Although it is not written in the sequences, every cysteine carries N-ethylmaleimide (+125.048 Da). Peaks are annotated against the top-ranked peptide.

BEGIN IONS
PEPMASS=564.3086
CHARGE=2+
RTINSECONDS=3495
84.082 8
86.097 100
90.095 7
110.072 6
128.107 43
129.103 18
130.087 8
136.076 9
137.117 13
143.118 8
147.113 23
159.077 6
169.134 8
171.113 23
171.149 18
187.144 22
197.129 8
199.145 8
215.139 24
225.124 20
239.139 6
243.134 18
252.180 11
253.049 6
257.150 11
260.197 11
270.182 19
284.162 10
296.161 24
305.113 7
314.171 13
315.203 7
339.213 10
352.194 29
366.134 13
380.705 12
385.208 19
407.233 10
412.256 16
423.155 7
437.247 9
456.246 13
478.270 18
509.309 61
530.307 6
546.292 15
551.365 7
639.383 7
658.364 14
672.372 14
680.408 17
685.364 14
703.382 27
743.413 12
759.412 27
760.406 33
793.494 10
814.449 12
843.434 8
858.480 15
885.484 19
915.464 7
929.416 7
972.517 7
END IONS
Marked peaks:
147.113,y1
315.203,y3
412.256,y4
509.309,y5
672.372,y6
743.413,y7
814.449,y8
885.484,y9
972.517,y10
243.134,b2
314.171,b3
385.208,b4
456.246,b5
129.103,y1-H2O
130.087,y1-NH3
225.124,b2-H2O
296.161,b3-H2O
128.107,a1
215.139,a2
159.077,internal-SA
84.082,Imm-K-NH3
86.097,Imm-L/I
136.076,Imm-Y
Call: [+42.0106]-LSAAAYPPPAK [90%]
Elemental formula: C53H82N12O15; Protein match: Tyrosine--tRNA ligase (TyrRS, Q9VV60); Observed mass: 1126.603 Da; Residues the ladder does not order: P9-A10

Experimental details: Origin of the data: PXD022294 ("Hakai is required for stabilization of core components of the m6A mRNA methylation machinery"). Sample organism: Drosophila melanogaster. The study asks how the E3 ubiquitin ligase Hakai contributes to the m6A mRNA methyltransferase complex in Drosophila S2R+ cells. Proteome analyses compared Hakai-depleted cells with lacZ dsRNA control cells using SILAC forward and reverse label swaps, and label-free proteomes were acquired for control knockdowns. The sample: strain: S2R+; material: cells; silac mix: Hakai knockdown (heavy) vs lacZ control knockdown (light), forward. The proteins were cleaved with trypsin. The instrument was Q Exactive Plus, and the fragmentation method was HCD.